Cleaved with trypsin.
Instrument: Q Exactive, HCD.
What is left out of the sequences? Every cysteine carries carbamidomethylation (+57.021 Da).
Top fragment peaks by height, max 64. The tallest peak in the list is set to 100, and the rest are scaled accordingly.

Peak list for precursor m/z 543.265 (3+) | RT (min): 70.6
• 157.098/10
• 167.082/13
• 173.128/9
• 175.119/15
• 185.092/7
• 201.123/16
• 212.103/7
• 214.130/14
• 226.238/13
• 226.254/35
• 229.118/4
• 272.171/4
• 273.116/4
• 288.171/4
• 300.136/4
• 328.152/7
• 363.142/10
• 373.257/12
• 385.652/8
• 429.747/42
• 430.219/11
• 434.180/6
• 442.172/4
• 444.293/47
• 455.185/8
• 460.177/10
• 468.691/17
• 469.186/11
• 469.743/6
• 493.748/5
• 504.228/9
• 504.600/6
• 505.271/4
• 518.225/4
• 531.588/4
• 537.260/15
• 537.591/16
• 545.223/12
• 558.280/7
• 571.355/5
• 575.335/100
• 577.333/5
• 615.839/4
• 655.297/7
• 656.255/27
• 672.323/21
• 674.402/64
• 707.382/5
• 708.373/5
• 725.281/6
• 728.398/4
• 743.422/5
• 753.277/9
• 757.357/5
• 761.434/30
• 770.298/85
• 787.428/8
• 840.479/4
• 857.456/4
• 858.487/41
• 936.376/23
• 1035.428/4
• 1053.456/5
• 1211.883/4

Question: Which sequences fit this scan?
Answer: RGS[+79.9663]FQNPSVMAVVR
Confidence in the match: very strong, 99%
Close rivals: none found

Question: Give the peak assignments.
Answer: 157.098 = int. PS-CO, 167.082 = int. PS-H2O, 175.119 = y1, 185.092 = int. PS, 212.103 = int. NP, 214.130 = b2, 288.171 = y5²⁺, 373.257 = y3, 385.652 = b6²⁺, 429.747 = y8²⁺, 430.219 = b4-H3PO4, 434.180 = b7²⁺, 444.293 = y4, 468.691 = b8-H2O²⁺, 469.186 = b8-NH3²⁺, 518.225 = b9-H2O²⁺, 537.260 = precursor-H2O³⁺, 537.591 = precursor-NH3³⁺, 558.280 = b5-H3PO4, 575.335 = y5, 656.255 = b5, 672.323 = b6-H3PO4, 674.402 = y6, 743.422 = y7-H2O, 753.277 = b6-NH3, 761.434 = y7, 770.298 = b6, 840.479 = y8-H2O, 858.487 = y8, 936.376 = b8-H2O, 1053.456 = b9